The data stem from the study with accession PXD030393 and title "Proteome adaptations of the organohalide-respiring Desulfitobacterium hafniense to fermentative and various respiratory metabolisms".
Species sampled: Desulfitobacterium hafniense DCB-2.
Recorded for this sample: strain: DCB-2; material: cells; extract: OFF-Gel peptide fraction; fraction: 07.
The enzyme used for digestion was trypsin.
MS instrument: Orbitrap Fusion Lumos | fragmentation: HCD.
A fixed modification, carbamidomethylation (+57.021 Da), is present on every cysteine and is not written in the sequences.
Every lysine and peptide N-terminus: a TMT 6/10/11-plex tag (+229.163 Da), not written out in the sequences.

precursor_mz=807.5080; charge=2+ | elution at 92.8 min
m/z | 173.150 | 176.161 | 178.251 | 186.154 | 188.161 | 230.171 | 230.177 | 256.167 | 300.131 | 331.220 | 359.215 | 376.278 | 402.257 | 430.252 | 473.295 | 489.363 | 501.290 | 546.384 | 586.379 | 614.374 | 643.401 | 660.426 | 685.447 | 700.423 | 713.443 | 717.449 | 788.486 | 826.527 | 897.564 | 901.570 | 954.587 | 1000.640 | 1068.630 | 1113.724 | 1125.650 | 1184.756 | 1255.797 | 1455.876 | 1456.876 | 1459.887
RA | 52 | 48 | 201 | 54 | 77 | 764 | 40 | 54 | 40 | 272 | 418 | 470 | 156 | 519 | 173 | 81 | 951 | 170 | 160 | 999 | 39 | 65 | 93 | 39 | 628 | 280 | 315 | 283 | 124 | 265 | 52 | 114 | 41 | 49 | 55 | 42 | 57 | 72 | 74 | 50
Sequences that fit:
1) EAALVLAGNGIK (prob. 99%)
Modified residues: only the fixed ones | Molecular formula: C67[13C]8H130N16[15N]2O20 | Calculated mass: 1612.9918 Da | Precursor mass error: +6.0 ppm | Bond coverage: 11 of 11 | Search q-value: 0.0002 | From protein: Phosphoglucomutase (Dhaf_2815, B8FXC0) | Protein positions: 102-113 | Order not shown by the fragments: none
Assigned peaks:
376.278,y1
489.363,y2
546.384,y3
660.426,y4
717.449,y5
788.486,y6
901.570,y7
1000.640,y8
1113.724,y9
1184.756,y10
1255.797,y11
359.215,b1
430.252,b2
501.290,b3
614.374,b4
713.443,b5
826.527,b6
897.564,b7
954.587,b8
1068.630,b9
1125.650,b10
643.401,y4-NH3
700.423,y5-NH3
331.220,a1
402.257,a2
473.295,a3
586.379,a4
685.447,a5
256.167,int. AAL
300.131,int. AGNG
230.171,intact tag